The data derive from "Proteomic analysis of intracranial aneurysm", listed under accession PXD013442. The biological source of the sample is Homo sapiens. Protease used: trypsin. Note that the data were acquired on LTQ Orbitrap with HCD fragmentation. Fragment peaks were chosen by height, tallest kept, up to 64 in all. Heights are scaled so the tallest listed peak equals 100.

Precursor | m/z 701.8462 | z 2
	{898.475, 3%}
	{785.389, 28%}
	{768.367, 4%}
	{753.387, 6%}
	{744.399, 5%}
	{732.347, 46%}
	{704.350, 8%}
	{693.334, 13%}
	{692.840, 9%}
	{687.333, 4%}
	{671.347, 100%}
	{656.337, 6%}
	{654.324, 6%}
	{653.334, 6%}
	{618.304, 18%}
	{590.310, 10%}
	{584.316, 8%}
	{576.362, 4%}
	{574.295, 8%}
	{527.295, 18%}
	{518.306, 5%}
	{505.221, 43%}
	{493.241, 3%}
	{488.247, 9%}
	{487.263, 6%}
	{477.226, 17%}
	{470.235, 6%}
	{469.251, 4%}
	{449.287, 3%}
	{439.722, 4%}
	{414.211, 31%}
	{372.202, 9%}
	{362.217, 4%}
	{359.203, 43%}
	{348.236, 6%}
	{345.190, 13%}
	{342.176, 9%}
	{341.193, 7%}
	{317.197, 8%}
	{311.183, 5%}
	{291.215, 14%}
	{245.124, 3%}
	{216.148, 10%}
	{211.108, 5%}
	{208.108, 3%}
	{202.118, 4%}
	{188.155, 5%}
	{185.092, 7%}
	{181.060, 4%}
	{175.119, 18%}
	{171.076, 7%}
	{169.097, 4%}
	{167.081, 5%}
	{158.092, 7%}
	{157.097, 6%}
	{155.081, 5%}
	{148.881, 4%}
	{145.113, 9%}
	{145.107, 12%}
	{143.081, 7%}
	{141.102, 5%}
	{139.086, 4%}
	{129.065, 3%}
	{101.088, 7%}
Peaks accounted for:
| m/z | ion |
|---|---|
| 175.119 | y_1 |
| 359.203 | y_3 |
| 487.263 | y_4 |
| 574.295 | y_5 |
| 671.347 | y_6 |
| 785.389 | y_7 |
| 898.475 | y_8 |
| 216.148 | b_1 |
| 345.190 | b_2 |
| 505.221 | b_3 |
| 618.304 | b_4 |
| 732.347 | b_5 |
| 158.092 | y_1-NH3 |
| 245.124 | y_2-NH3 |
| 341.193 | y_3-H2O |
| 342.176 | y_3-NH3 |
| 469.251 | y_4-H2O |
| 470.235 | y_4-NH3 |
| 653.334 | y_6-H2O |
| 654.324 | y_6-NH3 |
| 768.367 | y_7-NH3 |
| 317.197 | a_2 |
| 477.226 | a_3 |
| 590.310 | a_4 |
| 704.350 | a_5 |
| 692.840 | precursor-H2O²⁺ |
| 693.334 | precursor-NH3²⁺ |
| 157.097 | internal PS-CO |
| 167.081 | internal PS-H2O |
| 185.092 | internal PS |
Sequences that fit:
#1 (+144.10)-AEC(+57.02)LNPSQPSR (almost certain)
Modifications: an iTRAQ 4-plex tag on the N-terminus and carbamidomethylation on C3; Monoisotopic mass: 1401.6792 Da; Error: -1.0 ppm; Cleavages seen: 9 of 10; Species: Homo sapiens; Measured neutral mass: 1401.678 Da; Order not shown by the fragments: P9-S10